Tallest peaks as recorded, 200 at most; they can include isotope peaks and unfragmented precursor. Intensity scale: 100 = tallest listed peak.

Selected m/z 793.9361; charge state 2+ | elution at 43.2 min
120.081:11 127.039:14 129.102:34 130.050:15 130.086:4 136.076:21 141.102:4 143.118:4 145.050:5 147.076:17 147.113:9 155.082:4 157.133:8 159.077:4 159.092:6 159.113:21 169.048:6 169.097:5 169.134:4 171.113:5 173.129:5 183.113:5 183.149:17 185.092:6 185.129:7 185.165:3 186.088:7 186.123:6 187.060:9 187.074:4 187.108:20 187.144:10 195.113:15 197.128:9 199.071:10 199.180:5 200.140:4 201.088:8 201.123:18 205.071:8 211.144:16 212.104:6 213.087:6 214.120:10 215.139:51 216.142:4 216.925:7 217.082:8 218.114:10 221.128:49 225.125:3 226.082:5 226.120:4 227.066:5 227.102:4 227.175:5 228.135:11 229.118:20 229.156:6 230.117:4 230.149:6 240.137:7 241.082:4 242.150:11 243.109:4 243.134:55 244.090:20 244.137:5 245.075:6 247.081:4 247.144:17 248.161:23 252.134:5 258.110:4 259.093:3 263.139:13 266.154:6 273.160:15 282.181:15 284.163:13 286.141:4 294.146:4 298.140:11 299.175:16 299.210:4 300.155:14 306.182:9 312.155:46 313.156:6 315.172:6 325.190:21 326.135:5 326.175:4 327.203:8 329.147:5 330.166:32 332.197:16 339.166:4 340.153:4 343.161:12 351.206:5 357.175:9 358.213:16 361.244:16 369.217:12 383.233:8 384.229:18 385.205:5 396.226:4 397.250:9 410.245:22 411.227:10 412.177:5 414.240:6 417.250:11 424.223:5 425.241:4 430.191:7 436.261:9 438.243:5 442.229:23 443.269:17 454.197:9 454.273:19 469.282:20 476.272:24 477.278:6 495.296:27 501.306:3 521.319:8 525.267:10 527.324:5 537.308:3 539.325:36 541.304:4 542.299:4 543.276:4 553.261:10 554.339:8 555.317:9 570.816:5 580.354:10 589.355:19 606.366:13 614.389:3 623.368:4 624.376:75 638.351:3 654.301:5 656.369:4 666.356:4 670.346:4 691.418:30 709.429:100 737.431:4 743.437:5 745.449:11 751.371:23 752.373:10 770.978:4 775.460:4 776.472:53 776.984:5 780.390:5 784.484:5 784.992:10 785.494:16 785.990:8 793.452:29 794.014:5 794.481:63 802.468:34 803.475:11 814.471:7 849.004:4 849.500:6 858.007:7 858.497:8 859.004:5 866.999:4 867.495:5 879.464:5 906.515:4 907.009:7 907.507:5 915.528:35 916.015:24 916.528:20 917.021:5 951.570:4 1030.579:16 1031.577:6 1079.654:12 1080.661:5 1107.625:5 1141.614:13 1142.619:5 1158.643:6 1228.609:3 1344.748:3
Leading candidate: IESVQDLGGVIDITK
Certainty: 0.99
Modified residues: none; Elemental formula: C69H119N17O25; Calculated mass: 1585.8563 Da; Bonds covered: 11 of 14
Explained peaks: 129.102 [y1-H2O+], 130.086 [y1-NH3+], 147.113 [y1+], 214.120 [int(GGV)], 215.139 [a2+], 216.142 [a2+ M+1], 225.125 [b2-H2O+], 228.135 [int(LGG)], 230.149 [y2-H2O+], 243.134 [b2+], 244.137 [b2+ M+1], 248.161 [y2+], 286.141 [int(DLG)], 312.155 [b3-H2O+], 313.156 [b3-H2O+ M+1], 327.203 [int(LGGV)], 330.166 [b3+], 343.161 [int(VQD)], 357.175 [int(QDL)], 361.244 [y3+], 385.205 [int(GVID)], 411.227 [b4-H2O+], 430.191 [int(SVQD)], 476.272 [y4+], 477.278 [y4+ M+1], 570.816 [y11-H2O++], 589.355 [y5+], 745.449 [y7+], 802.468 [y8+], 803.475 [y8+ M+1], 1030.579 [y10+], 1031.577 [y10+ M+1], 1141.614 [y11-NH3+], 1142.619 [y11-NH3+ M+1], 1158.643 [y11+], 1344.748 [y13+]

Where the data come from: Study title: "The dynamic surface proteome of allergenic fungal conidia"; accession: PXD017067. Sample conditions: organism: Alternaria alternata; material: resting conidia. Digest: trypsin. The spectra were recorded on Q Exactive.